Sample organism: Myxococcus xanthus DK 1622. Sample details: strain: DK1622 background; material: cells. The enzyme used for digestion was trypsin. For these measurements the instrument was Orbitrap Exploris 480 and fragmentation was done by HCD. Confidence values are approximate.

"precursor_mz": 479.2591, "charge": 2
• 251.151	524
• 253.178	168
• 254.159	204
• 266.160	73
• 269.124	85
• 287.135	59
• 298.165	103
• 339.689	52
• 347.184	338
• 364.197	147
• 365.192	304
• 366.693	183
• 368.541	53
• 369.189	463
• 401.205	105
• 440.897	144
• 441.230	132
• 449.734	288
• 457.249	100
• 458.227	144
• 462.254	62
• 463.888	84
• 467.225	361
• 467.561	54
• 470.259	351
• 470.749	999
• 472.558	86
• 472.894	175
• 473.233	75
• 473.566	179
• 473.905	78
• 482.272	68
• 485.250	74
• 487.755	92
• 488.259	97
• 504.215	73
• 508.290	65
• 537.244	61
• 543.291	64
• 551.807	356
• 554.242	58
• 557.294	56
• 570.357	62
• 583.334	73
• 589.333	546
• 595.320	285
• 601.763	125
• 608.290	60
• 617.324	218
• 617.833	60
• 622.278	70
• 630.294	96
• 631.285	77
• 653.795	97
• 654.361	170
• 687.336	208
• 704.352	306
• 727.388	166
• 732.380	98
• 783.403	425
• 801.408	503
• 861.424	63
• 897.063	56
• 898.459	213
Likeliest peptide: RPDLTAER
Chance of being right: 99%
Elemental formula: C39H68N14O14
Calculated mass: 956.5039 Da
Precursor mass error: -0.3 ppm
Bond coverage: 6 of 7
Neutral mass: 956.504 Da
Order taken from the database: T5-A6
Peaks accounted for: 254.159 (b2), 287.135 (y2-NH3), 369.189 (b3), 401.205 (y7^2+), 458.227 (y4-H2O), 470.259 (prec-H2O^2+), 470.749 (prec-NH3^2+), 482.272 (b4), 589.333 (y5), 654.361 (b6), 687.336 (y6-NH3), 704.352 (y6), 783.403 (b7), 801.408 (y7)
Likely co-fragmented peptide: DSMKLEHKYER (3+, m/z 479.24): 467.225 (y3), 595.320 (y4), 732.380 (y5), 861.424 (y6)